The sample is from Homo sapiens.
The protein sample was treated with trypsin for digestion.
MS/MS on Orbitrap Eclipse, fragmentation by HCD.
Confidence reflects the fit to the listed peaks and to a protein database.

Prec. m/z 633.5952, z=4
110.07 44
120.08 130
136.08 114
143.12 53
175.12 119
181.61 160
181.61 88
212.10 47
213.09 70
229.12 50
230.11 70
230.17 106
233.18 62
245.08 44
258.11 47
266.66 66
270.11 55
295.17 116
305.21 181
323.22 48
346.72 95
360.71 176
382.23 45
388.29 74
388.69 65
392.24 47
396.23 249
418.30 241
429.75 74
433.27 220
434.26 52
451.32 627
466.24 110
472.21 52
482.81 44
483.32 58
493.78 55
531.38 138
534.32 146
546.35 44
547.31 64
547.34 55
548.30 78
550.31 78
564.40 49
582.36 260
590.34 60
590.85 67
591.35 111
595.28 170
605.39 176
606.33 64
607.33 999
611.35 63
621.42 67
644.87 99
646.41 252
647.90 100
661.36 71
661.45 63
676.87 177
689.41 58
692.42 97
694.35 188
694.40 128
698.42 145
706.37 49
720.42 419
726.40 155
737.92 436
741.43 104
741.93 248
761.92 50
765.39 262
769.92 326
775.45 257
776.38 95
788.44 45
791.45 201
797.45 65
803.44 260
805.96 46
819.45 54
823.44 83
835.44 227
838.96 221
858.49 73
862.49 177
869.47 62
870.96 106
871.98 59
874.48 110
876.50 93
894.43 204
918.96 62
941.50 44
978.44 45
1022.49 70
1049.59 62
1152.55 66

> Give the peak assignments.
y1 (451.32); y2 (582.36); y6 (1049.59); y8++ (676.87); y9++ (726.40); y10++ (769.92); y11++ (835.44); y12++ (870.96); y15+++ (661.36); b1 (392.24); b3 (550.31); b4 (607.33); b5 (720.42); b6 (791.45); b7 (862.49); b15++ (918.96); y8-CH4SO++ (644.87); y9-CH4SO++ (694.40); y10-CH4SO++ (737.92); y11-CH4SO++ (803.44); y12-CH4SO++ (838.96); a5 (692.42); whole tag (305.21)

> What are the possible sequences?
1. (+304.21)-SGTGIAAMSVM(+15.99)RPEQIMK(+304.21), confident, 98%

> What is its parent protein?
V-type proton ATPase 16 kDa proteolipid subunit c (ATP6V0C, P27449), residues 37 to 54.

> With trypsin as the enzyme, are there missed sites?
There are none.

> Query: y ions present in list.
y1, y2, y6, y8, y9, y10, y11, y12 and y15.

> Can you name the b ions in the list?
b1, b3, b4, b5, b6, b7 and b15.